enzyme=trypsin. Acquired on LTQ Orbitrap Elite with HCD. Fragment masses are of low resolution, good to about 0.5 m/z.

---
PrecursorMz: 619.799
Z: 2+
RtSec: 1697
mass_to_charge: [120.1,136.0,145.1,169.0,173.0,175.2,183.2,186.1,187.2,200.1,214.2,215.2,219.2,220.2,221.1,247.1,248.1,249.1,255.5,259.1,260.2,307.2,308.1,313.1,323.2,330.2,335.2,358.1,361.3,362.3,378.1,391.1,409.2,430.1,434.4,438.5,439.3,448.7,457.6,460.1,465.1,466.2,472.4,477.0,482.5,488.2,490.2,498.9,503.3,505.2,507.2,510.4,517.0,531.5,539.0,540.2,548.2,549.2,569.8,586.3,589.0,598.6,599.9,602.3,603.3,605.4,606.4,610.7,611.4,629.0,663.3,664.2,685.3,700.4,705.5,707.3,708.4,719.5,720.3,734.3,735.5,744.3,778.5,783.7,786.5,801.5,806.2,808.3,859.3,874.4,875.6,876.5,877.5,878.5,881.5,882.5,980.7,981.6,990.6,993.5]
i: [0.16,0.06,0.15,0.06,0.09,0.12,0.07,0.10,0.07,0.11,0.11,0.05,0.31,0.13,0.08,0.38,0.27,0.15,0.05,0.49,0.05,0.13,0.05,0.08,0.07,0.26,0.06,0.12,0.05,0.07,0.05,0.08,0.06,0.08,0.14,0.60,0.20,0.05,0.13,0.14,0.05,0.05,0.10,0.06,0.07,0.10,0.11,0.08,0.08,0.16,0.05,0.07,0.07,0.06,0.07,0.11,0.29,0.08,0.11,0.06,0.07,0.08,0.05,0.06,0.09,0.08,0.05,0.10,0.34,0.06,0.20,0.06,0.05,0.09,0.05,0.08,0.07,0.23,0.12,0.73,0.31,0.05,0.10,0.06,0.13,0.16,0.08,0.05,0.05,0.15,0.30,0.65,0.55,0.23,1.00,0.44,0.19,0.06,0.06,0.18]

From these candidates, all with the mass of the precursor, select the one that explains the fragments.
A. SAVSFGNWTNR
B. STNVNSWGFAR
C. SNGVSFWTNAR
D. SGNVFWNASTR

D: SGNVFWNASTR. Ion types: b and y; matched: 4 for A, 4 for B, 7 for C and 11 for D.

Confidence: 99%
Matched peaks: y7 = 881.5, y6 = 734.3, b8 = 876.5, b3 = 259.1, y7+i = 882.5, y6+i = 735.5, y5 = 548.2, a4 = 330.2, y8 = 980.7, imm. F = 120.1, b5 = 505.2, b2 = 145.1, y4 = 434.4, b4 = 358.1, y1 = 175.2, precursor-H2O²⁺ = 610.7, b5-NH3 = 488.2, y5+i = 549.2, y8+i = 981.6, b8-NH3 = 859.3